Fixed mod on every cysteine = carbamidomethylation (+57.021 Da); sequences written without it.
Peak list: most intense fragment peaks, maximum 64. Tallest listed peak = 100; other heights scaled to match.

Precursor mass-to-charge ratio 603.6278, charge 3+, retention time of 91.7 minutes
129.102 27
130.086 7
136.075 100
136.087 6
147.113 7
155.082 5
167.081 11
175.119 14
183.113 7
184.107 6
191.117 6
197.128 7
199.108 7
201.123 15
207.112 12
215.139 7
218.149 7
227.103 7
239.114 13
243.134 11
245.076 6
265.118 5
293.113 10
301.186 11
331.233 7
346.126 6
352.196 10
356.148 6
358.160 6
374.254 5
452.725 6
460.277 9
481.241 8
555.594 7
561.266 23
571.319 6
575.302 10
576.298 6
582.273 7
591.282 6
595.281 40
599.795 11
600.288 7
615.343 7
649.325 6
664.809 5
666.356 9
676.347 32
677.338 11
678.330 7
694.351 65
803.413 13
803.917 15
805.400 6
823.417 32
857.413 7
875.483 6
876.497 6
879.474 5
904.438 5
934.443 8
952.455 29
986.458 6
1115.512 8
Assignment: THIENVYEFTDELAK
Assignment confidence: 0.99
Formula: C81H121N19O28; Matched intensity: 66%; Organism: Bacillus atrophaeus
Assignments: {"129.10": "y1-H2O", "130.09": "y1-NH3", "136.08": "immonium Y", "147.11": "y1", "201.12": "y2-NH3", "215.14": "internal IE-CO", "218.15": "y2", "239.11": "b2", "243.13": "internal IE", "245.08": "internal DE", "265.12": "internal YE-CO", "293.11": "internal YE", "331.23": "y3", "346.13": "internal TDE", "352.20": "b3", "358.16": "internal DEL", "460.28": "y4", "481.24": "b4", "575.30": "y5", "595.28": "b5", "664.81": "y11++", "666.36": "a6", "676.35": "y6", "694.35": "b6", "805.40": "y7-H2O", "823.42": "y7", "857.41": "b7", "934.44": "y8-H2O", "952.46": "y8", "986.46": "b8", "1115.51": "y9"}

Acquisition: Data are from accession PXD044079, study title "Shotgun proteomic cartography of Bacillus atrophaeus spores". Taxonomy: Bacillus atrophaeus ATCC 9372. Shotgun proteomics was used to catalogue the proteome of Bacillus atrophaeus spores, a biological indicator used to test decontamination procedures. Four spore protein samples were analysed. Digestion enzyme: trypsin. Instrument used: Q Exactive HF.